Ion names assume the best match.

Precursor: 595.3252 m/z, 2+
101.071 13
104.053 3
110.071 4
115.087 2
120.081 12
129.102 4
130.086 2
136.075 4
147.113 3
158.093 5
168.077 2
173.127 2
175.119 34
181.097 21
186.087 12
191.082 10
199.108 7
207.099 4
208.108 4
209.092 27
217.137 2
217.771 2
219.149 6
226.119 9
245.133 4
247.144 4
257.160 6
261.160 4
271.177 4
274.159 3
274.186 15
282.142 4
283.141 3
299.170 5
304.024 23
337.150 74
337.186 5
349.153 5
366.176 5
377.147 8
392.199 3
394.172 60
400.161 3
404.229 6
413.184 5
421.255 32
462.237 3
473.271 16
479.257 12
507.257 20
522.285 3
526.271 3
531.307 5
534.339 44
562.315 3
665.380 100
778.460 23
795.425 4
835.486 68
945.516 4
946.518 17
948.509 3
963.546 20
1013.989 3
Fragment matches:
  175.119 y1 +R
  274.186 y2 +V
  421.255 y3 +F
  534.339 y4 +L
  665.380 y5 +M
  778.460 y6 +L
  835.486 y7 +G
  963.546 y8 +Q
  158.093 y1-NH3
  257.160 y2-NH3
  404.229 y3-NH3
  946.518 y8-NH3
  522.285 y9-NH3²⁺
  209.092 b2-H2O
  337.150 b3-H2O
  394.172 b4-H2O
  507.257 b5-H2O
  199.108 a2
  186.087 internal QG
  217.137 internal LM-CO
  219.149 internal FV-CO
  226.119 internal PQ
  245.133 internal LM
  247.144 internal FV
  261.160 internal LF
  283.141 internal PQG
  299.170 internal QGL
  392.199 internal MLF
  101.071 immonium Q
  104.053 immonium M
  120.081 immonium F
Matches:
1. EPQGLMLFVR (high)
Mods: none
Molecular formula: C54H88N14O14S
Calculated mass: 1188.6325 Da
Precursor mass error: +2.8 ppm
Share of listed intensity explained: 78%
Measured neutral mass: 1188.636 Da

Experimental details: Organism of origin: Helicobacter cinaedi CCUG 18818 = ATCC BAA-847. Conditions of this sample: strain: ATCC BAA-847. Enzyme: trypsin. Spectra from Q Exactive HF.